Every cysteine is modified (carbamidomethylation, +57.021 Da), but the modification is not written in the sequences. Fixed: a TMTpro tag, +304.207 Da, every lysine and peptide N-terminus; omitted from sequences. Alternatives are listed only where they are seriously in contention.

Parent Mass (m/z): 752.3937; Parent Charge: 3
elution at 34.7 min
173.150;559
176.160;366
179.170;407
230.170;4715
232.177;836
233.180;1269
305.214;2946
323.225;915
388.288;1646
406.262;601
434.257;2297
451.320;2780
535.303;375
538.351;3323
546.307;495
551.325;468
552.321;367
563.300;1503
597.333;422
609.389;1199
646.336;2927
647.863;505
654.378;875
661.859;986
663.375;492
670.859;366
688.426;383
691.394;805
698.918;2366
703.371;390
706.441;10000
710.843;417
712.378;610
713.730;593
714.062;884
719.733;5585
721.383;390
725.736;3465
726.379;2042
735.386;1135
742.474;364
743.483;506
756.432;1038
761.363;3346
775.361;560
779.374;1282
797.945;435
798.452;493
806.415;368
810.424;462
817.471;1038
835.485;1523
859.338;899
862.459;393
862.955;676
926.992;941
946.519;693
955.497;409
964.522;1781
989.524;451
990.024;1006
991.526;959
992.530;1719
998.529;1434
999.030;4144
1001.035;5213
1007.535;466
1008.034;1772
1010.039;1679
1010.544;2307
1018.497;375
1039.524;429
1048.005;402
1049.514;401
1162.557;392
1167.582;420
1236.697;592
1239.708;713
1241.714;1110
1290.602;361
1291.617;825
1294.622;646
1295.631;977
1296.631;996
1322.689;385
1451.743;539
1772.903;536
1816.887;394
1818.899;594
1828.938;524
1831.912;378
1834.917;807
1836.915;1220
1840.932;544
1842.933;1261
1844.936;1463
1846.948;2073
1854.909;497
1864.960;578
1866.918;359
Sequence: EET[Phospho]DKEEPASK
Conf.: 0.99
Modifications: phosphorylation on T3
Calculated mass: 2254.1552 Da
Mass error: +1.8 ppm
Protein: Lupus La protein (SSB, P05455)
Protein positions: 387-397
Neutral mass: 2254.159 Da
Order not shown by the fragments: none
Peak identities: 451.320 [y1], 538.351 [y2], 609.389 [y3], 706.441 [y4], 835.485 [y5], 964.522 [y6], 698.918 [y7 2+], 756.432 [y8 2+], 434.257 [b1], 563.300 [b2], 859.338 [b4], 710.843 [b6 2+], 775.361 [b7 2+], 688.426 [y4-H2O], 817.471 [y5-H2O], 946.519 [y6-H2O], 797.945 [y9-H3PO4 2+], 761.363 [b4-H3PO4], 597.333 [b5-H3PO4 2+], 661.859 [b6-H3PO4 2+], 1451.743 [b7-H3PO4], 726.379 [b7-H3PO4 2+], 810.424 [b9-H3PO4 2+], 406.262 [a1], 535.303 [a2], 719.733 [p-H3PO4 3+], 691.394 [int KEE], 806.415 [int DKEE], 305.214 [cleaved tag], 798.452 [y9-H3PO4 2+ isotope]

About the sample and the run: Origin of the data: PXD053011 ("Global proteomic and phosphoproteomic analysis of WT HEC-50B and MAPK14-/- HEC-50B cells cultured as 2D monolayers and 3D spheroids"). Organism of origin: Homo sapiens. Sample details: strain: HEC-50B; material: cells; time: 12 days culture; extract: phosphopeptides (Fe-NTA enrichment); mixed conditions: wild type and MAPK14 knockout, 2D monolayer and 3D spheroid; fraction: 2. Proteins were cut into peptides with trypsin. These are HCD spectra acquired on Orbitrap Exploris 480.